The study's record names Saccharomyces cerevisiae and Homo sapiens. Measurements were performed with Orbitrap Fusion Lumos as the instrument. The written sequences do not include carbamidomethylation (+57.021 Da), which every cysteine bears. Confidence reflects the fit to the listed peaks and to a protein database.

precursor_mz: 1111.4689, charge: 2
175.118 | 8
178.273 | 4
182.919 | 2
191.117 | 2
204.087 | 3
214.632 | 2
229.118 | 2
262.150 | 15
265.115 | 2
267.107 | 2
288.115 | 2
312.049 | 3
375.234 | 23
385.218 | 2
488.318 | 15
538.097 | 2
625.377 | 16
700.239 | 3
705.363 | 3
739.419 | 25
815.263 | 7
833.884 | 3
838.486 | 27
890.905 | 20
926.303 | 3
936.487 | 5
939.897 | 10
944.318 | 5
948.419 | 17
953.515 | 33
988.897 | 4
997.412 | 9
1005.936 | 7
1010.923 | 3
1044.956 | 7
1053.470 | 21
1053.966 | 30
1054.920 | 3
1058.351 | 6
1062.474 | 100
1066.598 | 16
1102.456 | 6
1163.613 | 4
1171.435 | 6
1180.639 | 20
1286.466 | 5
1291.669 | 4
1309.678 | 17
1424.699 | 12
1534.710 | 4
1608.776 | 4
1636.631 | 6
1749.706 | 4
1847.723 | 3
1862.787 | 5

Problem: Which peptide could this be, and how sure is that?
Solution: LDDGDS[+79.9663]DDENLDVNHIISR
Confidence in the match: 0.99

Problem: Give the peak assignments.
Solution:
ion	m/z
p-H3PO4++	1062.47
y8	953.52
y7	838.49
y6	739.42
y3	375.23
y16-H3PO4++	890.91
y10	1180.64
y17-H3PO4++	948.42
y11	1309.68
y9	1066.60
y5	625.38
y2	262.15
y4	488.32
y12	1424.70
y16++	939.90
y17++	997.41
y1	175.12
b8-H3PO4	815.26
y18-H3PO4++	1005.94
b10-H3PO4	1058.35
b15-H3PO4	1636.63
p-H2O++	1102.46
b11-H3PO4	1171.44
b12-H3PO4	1286.47
y8-NH3	936.49
b17-H3PO4	1862.79
y11-H2O	1291.67
b16-H3PO4	1749.71
y17-NH3++	988.90
y10-NH3	1163.61
y18++	1054.92
b7-H3PO4	700.24
b2	229.12